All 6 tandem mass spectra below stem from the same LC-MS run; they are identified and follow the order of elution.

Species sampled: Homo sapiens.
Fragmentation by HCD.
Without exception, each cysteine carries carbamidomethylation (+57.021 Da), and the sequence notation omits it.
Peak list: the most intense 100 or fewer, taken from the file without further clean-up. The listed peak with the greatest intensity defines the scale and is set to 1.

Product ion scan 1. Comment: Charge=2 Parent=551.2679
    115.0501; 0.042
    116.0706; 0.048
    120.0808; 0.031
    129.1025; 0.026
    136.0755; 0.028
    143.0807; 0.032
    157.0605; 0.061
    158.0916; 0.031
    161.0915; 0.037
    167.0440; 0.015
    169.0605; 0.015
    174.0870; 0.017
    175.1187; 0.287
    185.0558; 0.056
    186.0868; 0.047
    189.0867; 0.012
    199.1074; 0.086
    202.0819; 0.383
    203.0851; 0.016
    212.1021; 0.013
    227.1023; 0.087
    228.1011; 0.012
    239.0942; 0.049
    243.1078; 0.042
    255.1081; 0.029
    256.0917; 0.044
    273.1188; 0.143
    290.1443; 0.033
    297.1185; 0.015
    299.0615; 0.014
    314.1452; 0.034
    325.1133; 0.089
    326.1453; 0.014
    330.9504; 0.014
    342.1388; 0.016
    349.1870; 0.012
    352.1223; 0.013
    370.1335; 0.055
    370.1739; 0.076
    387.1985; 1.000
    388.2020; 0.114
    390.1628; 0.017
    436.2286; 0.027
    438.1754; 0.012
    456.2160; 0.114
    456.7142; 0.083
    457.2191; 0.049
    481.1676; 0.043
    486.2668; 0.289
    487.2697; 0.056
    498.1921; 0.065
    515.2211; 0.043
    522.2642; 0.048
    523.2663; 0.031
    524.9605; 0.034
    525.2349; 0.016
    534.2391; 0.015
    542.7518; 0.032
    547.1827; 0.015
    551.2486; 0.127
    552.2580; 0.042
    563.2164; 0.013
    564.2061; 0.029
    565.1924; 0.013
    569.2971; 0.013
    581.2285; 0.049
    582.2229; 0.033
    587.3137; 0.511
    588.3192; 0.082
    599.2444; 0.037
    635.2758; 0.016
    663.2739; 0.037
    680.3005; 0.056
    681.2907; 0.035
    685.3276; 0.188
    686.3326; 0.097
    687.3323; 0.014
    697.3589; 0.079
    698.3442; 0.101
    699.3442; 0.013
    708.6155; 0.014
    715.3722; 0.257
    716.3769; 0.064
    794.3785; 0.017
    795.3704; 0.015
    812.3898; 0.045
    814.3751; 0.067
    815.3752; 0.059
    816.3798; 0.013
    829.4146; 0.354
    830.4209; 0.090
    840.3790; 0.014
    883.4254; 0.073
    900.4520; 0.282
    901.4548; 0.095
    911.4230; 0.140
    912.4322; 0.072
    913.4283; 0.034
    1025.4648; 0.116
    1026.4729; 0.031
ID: SNANQTVPDR
Conf.: 0.99
Could also be: none found
Bond coverage: 8 of 9
Peaks accounted for: 158.0916 (y1-NH3); 174.0870 (a2); 175.1187 (y1); 185.0558 (b2-NH3); 186.0868 (NA internal); 202.0819 (b2); 203.0851 (b2 13C); 243.1078 (NQ internal); 255.1081 (b3-H2O); 256.0917 (b3-NH3); 273.1188 (b3); 290.1443 (y2); 314.1452 (ANQ internal); 349.1870 (y6-H2O++); 370.1335 (b4-NH3); 370.1739 (y3-NH3); 387.1985 (y3); 388.2020 (y3 13C); 486.2668 (y4); 487.2697 (y4 13C); 498.1921 (b5-NH3); 515.2211 (b5); 542.7518 (parent-NH3++); 587.3137 (y5); 588.3192 (y5 13C); 599.2444 (b6-NH3); 697.3589 (y6-H2O); 698.3442 (y6-NH3); 699.3442 (y6-NH3 13C); 715.3722 (y6); 716.3769 (y6 13C); 794.3785 (b8-H2O); 812.3898 (b8); 829.4146 (y7); 830.4209 (y7 13C); 883.4254 (y8-NH3); 900.4520 (y8); 901.4548 (y8 13C)

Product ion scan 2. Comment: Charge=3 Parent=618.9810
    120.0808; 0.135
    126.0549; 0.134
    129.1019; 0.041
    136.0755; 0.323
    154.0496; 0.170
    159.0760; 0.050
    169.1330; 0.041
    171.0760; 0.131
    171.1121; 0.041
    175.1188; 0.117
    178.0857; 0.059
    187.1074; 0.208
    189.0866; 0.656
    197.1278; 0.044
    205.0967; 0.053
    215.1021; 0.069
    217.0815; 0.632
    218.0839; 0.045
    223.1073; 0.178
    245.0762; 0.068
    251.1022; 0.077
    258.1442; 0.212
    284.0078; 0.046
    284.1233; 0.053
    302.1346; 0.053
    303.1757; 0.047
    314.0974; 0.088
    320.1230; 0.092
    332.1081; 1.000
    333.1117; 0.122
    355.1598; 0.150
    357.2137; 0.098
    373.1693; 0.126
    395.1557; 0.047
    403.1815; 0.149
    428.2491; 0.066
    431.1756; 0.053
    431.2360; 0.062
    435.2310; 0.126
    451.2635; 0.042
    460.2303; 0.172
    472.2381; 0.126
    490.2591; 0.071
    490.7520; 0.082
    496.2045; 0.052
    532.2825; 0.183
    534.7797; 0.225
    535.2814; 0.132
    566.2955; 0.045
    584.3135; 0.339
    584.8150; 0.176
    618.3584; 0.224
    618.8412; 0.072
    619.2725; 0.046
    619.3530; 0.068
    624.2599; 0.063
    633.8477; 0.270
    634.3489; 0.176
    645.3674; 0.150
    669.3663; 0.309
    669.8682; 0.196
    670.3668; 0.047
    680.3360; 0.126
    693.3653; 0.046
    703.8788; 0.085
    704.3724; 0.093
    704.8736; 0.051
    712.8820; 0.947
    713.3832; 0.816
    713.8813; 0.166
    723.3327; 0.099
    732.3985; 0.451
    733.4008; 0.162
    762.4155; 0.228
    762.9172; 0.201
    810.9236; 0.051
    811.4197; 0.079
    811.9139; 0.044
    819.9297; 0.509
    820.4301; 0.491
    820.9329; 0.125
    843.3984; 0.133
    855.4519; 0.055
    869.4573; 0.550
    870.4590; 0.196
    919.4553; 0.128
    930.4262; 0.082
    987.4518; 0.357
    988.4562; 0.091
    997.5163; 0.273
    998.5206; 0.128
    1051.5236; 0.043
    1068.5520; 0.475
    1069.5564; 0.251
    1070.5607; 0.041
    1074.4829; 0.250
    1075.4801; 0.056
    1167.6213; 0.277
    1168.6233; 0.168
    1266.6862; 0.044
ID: SEDVSAVVAQHSLTQQR
Conf.: 0.99
Could also be: none found
Bond coverage: 15 of 16
Peaks accounted for: 159.0760 (SA internal); 171.1121 (AV internal); 175.1188 (y1); 187.1074 (VS internal); 189.0866 (a2); 215.1021 (DV internal); 217.0815 (b2); 218.0839 (b2 13C); 245.0762 (ED internal); 258.1442 (VSA internal); 284.1233 (DVS-H2O internal); 302.1346 (DVS internal); 303.1757 (y2); 314.0974 (b3-H2O); 332.1081 (b3); 333.1117 (b3 13C); 357.2137 (VSAV internal); 373.1693 (DVSA internal); 403.1815 (a4); 431.1756 (b4); 431.2360 (y3); 435.2310 (y7++); 490.2591 (y8-H2O++); 490.7520 (y8-NH3++); 532.2825 (y4); 534.7797 (y9++); 535.2814 (y9++ 13C); 584.3135 (y10++); 584.8150 (y10++ 13C); 633.8477 (y11++); 634.3489 (y11++ 13C); 645.3674 (y5); 669.3663 (y12++); 669.8682 (y12++ 13C); 670.3668 (y12++ 13C2); 703.8788 (y13-H2O++); 704.3724 (y13-NH3++); 704.8736 (y13-NH3++ 13C); 712.8820 (y13++); 713.3832 (y13++ 13C); 713.8813 (y13++ 13C2); 732.3985 (y6); 733.4008 (y6 13C); 762.4155 (y14++); 762.9172 (y14++ 13C); 810.9236 (y15-H2O++); 811.4197 (y15-NH3++); 819.9297 (y15++); 820.4301 (y15++ 13C); 820.9329 (y15++ 13C2); 869.4573 (y7); 870.4590 (y7 13C); 997.5163 (y8); 998.5206 (y8 13C); 1051.5236 (y9-NH3); 1068.5520 (y9); 1069.5564 (y9 13C); 1070.5607 (y9 13C2); 1167.6213 (y10); 1168.6233 (y10 13C); 1266.6862 (y11)

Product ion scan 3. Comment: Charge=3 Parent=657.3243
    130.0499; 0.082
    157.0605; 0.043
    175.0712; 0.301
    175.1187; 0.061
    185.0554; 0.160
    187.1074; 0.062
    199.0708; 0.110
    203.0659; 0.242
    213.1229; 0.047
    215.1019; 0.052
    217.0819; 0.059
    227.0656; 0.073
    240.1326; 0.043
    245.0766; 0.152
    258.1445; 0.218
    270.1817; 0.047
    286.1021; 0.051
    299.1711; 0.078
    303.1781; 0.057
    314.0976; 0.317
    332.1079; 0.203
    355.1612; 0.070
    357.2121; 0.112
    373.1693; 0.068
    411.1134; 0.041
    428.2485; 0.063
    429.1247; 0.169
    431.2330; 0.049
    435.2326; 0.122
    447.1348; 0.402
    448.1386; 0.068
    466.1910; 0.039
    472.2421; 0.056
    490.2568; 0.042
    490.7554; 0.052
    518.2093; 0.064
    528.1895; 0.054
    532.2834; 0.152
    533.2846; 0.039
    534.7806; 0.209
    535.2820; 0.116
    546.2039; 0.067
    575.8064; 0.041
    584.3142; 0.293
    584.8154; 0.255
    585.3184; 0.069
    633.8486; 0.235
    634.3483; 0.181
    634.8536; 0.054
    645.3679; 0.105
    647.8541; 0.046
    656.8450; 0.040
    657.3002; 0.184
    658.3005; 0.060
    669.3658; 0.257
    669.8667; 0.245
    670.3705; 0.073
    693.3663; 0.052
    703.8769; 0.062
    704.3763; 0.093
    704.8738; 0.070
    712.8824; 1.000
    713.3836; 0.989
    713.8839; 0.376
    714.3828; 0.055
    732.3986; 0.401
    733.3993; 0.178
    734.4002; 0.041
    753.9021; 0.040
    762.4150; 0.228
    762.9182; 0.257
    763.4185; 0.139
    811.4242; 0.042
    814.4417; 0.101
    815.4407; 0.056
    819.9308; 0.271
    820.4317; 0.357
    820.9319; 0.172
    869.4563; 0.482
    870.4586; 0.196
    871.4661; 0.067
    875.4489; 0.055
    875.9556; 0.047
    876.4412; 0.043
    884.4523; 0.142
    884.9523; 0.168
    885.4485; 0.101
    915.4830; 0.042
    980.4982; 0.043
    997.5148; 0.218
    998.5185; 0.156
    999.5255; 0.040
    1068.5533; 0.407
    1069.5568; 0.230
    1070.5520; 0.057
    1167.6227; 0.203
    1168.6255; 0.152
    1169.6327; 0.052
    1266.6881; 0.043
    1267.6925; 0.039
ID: DSEDVSAVVAQHSLTQQR
Conf.: 0.99
Could also be: none found
Bond coverage: 16 of 17
Peaks accounted for: 175.0712 (a2); 175.1187 (y1); 185.0554 (b2-H2O); 187.1074 (VS internal); 199.0708 (SE-H2O internal); 203.0659 (b2); 215.1019 (DV internal); 217.0819 (SE internal); 227.0656 (ED-H2O internal); 240.1326 (VSA-H2O internal); 245.0766 (ED internal); 258.1445 (VSA internal); 270.1817 (AVV internal); 299.1711 (VAQ internal); 303.1781 (y2); 314.0976 (b3-H2O); 332.1079 (b3); 357.2121 (VSAV internal); 373.1693 (DVSA internal); 429.1247 (b4-H2O); 431.2330 (y3); 435.2326 (y7++); 447.1348 (b4); 448.1386 (b4 13C); 490.2568 (y8-H2O++); 490.7554 (y8-H2O++ 13C); 518.2093 (a5); 528.1895 (b5-H2O); 532.2834 (y4); 533.2846 (y4 13C); 534.7806 (y9++); 535.2820 (y9++ 13C); 546.2039 (b5); 575.8064 (y10-NH3++); 584.3142 (y10++); 584.8154 (y10++ 13C); 585.3184 (y10++ 13C2); 633.8486 (y11++); 634.3483 (y11++ 13C); 634.8536 (y11++ 13C2); 645.3679 (y5); 669.3658 (y12++); 669.8667 (y12++ 13C); 670.3705 (y12++ 13C2); 703.8769 (y13-H2O++); 704.3763 (y13-NH3++); 704.8738 (y13-NH3++ 13C); 712.8824 (y13++); 713.3836 (y13++ 13C); 713.8839 (y13++ 13C2); 714.3828 (y13++ 13C3); 732.3986 (y6); 733.3993 (y6 13C); 734.4002 (y6 13C2); 753.9021 (y14-NH3++); 762.4150 (y14++); 762.9182 (y14++ 13C); 763.4185 (y14++ 13C2); 811.4242 (y15-NH3++); 819.9308 (y15++); 820.4317 (y15++ 13C); 820.9319 (y15++ 13C2); 869.4563 (y7); 870.4586 (y7 13C); 871.4661 (y7 13C2); 875.4489 (y16-H2O++); 875.9556 (y16-H2O++ 13C); 884.4523 (y16++); 884.9523 (y16++ 13C); 885.4485 (y16++ 13C2); 980.4982 (y8-NH3); 997.5148 (y8); 998.5185 (y8 13C); 999.5255 (y8 13C2); 1068.5533 (y9); 1069.5568 (y9 13C); 1070.5520 (y9 13C2); 1167.6227 (y10); 1168.6255 (y10 13C); 1169.6327 (y10 13C2); 1266.6881 (y11); 1267.6925 (y11 13C)

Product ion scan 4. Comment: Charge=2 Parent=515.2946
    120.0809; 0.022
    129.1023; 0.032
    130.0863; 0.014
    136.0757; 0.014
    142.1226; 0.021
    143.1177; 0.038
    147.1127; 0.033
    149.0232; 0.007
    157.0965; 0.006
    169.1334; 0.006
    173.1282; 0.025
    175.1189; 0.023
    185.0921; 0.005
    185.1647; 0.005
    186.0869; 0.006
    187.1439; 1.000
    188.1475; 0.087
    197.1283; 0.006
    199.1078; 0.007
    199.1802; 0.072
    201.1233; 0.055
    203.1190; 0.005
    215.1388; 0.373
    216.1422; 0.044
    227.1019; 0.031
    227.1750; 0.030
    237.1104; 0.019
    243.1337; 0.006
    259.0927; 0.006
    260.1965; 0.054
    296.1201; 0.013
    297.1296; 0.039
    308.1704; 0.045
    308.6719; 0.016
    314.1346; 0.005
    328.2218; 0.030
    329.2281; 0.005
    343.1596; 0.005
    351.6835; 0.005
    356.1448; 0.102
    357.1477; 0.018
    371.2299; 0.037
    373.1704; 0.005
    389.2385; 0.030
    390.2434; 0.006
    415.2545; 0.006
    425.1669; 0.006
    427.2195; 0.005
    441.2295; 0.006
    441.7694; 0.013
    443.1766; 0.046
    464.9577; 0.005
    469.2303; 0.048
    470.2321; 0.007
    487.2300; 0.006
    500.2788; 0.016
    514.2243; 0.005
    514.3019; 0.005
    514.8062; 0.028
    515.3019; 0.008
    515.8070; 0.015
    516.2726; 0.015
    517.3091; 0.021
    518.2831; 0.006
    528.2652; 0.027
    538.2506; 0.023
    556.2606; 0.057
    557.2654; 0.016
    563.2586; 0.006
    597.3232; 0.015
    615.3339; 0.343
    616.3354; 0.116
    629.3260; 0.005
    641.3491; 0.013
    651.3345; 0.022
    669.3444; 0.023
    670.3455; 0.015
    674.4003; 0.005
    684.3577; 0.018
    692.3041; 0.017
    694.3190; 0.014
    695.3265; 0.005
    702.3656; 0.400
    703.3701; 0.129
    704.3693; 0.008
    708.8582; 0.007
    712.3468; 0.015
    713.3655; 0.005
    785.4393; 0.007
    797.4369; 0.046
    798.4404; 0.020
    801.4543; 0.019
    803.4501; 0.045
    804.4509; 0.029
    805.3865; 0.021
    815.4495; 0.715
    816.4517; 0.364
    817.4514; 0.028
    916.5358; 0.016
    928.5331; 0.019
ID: TLLSPEELK
Conf.: 0.99
Could also be: none found
Bond coverage: 8 of 8
Peaks accounted for: 129.1023 (y1-H2O); 130.0863 (y1-NH3); 147.1127 (y1); 157.0965 (SP-CO internal); 173.1282 (LS-CO internal); 185.0921 (SP internal); 187.1439 (a2); 188.1475 (a2 13C); 197.1283 (b2-H2O); 199.1078 (PE-CO internal); 199.1802 (LL-CO internal); 201.1233 (LS internal); 215.1388 (b2); 216.1422 (b2 13C); 227.1019 (PE internal); 227.1750 (LL internal); 243.1337 (EL internal); 259.0927 (EE internal); 260.1965 (y2); 308.1704 (y5++); 308.6719 (y5++ 13C); 314.1346 (SPE internal); 328.2218 (b3); 329.2281 (b3 13C); 351.6835 (y6++); 356.1448 (PEE internal); 357.1477 (PEE internal 13C); 371.2299 (y3-H2O); 389.2385 (y3); 390.2434 (y3 13C); 415.2545 (b4); 427.2195 (LSPE internal); 443.1766 (SPEE internal); 469.2303 (PEEL internal); 470.2321 (PEEL internal 13C); 518.2831 (y4); 597.3232 (y5-H2O); 615.3339 (y5); 616.3354 (y5 13C); 641.3491 (b6); 684.3577 (y6-H2O); 702.3656 (y6); 703.3701 (y6 13C); 704.3693 (y6 13C2); 797.4369 (y7-H2O); 798.4404 (y7-H2O 13C); 815.4495 (y7); 816.4517 (y7 13C); 817.4514 (y7 13C2); 928.5331 (y8)

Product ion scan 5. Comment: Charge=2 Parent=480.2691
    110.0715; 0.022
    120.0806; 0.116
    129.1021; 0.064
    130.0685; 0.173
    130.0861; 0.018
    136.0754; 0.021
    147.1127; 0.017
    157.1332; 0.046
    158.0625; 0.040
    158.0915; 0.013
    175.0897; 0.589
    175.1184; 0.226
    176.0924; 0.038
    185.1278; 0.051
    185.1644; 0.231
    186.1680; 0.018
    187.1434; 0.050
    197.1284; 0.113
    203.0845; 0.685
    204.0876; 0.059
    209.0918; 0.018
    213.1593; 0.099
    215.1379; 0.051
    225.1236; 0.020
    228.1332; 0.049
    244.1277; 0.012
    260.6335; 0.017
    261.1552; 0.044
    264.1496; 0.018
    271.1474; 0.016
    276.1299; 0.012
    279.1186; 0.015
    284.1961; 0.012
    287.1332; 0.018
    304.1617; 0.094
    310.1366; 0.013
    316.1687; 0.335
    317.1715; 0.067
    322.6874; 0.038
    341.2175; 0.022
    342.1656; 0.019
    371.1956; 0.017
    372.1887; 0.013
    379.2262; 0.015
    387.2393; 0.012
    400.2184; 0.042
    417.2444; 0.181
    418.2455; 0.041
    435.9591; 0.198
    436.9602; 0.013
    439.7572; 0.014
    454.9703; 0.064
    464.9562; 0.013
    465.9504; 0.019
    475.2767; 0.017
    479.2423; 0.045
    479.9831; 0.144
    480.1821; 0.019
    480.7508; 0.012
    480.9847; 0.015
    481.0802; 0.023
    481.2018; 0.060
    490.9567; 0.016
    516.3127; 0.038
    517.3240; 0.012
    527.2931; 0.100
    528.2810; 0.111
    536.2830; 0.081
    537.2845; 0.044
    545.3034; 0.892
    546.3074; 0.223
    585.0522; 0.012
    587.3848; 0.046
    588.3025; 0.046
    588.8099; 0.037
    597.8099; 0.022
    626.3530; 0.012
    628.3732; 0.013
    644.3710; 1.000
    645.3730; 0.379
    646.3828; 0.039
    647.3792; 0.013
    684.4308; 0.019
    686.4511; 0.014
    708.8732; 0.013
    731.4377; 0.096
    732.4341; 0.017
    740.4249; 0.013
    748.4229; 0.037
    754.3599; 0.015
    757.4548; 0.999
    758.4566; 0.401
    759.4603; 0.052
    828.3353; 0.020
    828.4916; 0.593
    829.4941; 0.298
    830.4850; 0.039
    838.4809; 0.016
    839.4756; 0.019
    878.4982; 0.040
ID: MALVQLER
Conf.: 0.99
Could also be: none found
Bond coverage: 7 of 7
Peaks accounted for: 157.1332 (AL-CO internal); 158.0915 (y1-NH3); 175.0897 (a2); 175.1184 (y1); 176.0924 (a2 13C); 185.1278 (AL internal); 185.1644 (LV-CO internal); 186.1680 (LV-CO internal 13C); 203.0845 (b2); 204.0876 (b2 13C); 213.1593 (LV internal); 228.1332 (VQ internal); 264.1496 (y4-H2O++); 284.1961 (ALV internal); 287.1332 (y2-NH3); 304.1617 (y2); 316.1687 (b3); 317.1715 (b3 13C); 322.6874 (y5++); 341.2175 (LVQ internal); 400.2184 (y3-NH3); 417.2444 (y3); 418.2455 (y3 13C); 527.2931 (y4-H2O); 528.2810 (y4-NH3); 545.3034 (y4); 546.3074 (y4 13C); 644.3710 (y5); 645.3730 (y5 13C); 740.4249 (y6-NH3); 757.4548 (y6); 758.4566 (y6 13C); 759.4603 (y6 13C2); 828.4916 (y7); 829.4941 (y7 13C)

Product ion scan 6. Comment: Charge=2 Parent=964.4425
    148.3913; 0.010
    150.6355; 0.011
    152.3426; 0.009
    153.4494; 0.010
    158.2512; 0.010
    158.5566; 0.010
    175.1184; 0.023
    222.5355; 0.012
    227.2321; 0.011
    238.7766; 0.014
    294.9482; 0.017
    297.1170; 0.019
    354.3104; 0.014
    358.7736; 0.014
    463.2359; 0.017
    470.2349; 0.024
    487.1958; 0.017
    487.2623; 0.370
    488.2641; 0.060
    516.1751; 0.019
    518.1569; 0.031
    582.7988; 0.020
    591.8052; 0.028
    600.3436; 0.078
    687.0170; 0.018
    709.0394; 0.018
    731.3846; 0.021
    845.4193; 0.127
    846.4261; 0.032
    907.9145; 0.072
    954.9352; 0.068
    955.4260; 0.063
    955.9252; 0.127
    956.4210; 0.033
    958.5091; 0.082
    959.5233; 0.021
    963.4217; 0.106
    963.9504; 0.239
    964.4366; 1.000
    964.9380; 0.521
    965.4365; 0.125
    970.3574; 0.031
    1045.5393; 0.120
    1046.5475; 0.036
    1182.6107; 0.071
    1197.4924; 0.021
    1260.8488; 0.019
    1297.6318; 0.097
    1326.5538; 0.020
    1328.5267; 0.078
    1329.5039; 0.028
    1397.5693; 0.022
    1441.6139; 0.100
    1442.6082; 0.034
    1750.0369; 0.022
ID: [+43.0058]-AGCGEIDHSINMLPTNR
Conf.: 0.99
Could also be: none found
Bond coverage: 10 of 16
Peaks accounted for: 175.1184 (y1); 470.2349 (y4-NH3); 487.2623 (y4); 488.2641 (y4 13C); 518.1569 (b5); 582.7988 (y10-H2O++); 591.8052 (y10++); 600.3436 (y5); 731.3846 (y6); 845.4193 (y7); 846.4261 (y7 13C); 955.9252 (parent-NH3++); 956.4210 (parent-NH3++ 13C); 958.5091 (y8); 964.4366 (parent++); 964.9380 (parent++ 13C); 965.4365 (parent++ 13C2); 970.3574 (b9); 1045.5393 (y9); 1046.5475 (y9 13C); 1182.6107 (y10); 1197.4924 (b11); 1297.6318 (y11); 1328.5267 (b12); 1441.6139 (b13); 1442.6082 (b13 13C)